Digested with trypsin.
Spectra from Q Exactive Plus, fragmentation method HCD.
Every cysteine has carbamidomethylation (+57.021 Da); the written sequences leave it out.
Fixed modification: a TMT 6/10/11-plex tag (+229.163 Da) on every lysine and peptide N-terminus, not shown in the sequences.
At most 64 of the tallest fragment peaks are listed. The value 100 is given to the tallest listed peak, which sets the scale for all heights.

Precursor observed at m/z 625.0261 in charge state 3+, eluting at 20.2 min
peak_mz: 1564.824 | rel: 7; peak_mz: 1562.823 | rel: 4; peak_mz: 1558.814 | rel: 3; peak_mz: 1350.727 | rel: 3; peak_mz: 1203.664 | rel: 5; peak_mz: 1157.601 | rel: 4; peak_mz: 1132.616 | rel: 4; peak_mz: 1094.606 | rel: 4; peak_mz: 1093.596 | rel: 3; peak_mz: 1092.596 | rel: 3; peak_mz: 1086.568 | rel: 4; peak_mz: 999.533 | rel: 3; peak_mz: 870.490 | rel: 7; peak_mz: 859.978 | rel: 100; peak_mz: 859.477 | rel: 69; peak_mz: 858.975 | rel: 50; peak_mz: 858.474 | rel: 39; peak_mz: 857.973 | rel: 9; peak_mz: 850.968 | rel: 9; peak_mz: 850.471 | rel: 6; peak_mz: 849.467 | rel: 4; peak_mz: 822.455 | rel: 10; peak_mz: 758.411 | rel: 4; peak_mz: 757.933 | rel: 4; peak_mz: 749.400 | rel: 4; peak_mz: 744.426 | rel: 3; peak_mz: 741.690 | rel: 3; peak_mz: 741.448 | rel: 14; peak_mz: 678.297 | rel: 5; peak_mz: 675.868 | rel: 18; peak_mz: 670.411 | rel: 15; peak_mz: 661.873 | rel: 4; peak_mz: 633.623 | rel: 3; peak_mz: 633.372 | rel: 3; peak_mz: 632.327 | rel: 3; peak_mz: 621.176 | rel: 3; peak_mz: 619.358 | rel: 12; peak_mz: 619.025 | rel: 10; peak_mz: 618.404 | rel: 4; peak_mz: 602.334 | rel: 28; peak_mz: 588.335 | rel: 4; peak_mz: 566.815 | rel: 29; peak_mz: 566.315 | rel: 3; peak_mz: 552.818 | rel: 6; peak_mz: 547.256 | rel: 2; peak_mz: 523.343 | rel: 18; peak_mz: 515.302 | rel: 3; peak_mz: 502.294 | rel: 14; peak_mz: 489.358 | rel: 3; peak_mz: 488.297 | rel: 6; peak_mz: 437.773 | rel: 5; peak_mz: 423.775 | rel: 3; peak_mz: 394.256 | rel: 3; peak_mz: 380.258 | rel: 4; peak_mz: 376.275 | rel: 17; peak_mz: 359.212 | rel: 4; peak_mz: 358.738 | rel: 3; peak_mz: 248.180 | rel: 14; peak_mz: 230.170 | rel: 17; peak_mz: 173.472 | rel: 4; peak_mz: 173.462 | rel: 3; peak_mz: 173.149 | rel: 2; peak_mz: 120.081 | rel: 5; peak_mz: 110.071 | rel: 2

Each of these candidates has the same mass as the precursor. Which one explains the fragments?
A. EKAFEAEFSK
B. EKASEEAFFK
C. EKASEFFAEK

Candidate B. Series b and y, matched ions: 8 for A, 21 for B and 12 for C.

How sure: secure, 99%
Assigned peaks: immonium F = 120.081 | whole tag = 230.170 | b2++ = 358.738 | b1 = 359.212 | y1 = 376.275 | b3++ = 394.256 | b4++ = 437.773 | b5++ = 502.294 | y2 = 523.343 | b6++ = 566.815 | b7++ = 602.334 | p-H2O+++ = 619.025 | p-H2O+++ 13C = 619.358 | y3 = 670.411 | b8++ = 675.868 | y4 = 741.448 | b9++ = 749.400 | y9++ = 757.933 | y5 = 870.490 | y6 = 999.533 | y7 = 1086.568 | b6 = 1132.616 | y8 = 1157.601 | b7 = 1203.664 | b8 = 1350.727